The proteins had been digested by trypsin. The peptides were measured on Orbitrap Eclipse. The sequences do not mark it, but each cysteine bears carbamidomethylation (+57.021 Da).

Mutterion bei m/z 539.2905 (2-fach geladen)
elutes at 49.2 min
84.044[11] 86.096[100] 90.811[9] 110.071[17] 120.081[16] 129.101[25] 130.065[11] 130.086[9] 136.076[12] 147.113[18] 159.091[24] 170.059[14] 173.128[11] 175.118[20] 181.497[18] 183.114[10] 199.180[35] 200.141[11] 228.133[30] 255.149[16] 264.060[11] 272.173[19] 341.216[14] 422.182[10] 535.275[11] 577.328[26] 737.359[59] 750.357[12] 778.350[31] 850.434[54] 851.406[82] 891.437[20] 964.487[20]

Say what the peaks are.
mz,ion
175.118,y1 +R
577.328,y5
737.359,y6 +C
850.434,y7 +I
964.487,y8 +N
228.133,b2 +LN
341.216,b3 +I
200.141,a2
86.096,immonium L/I

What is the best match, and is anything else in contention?
LNICTTLSR - 99%

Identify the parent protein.
Uncharacterized protein (TGME49_266435, S8G7E2), residues 895 to 903.

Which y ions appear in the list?
y1, y5, y6, y7 and y8.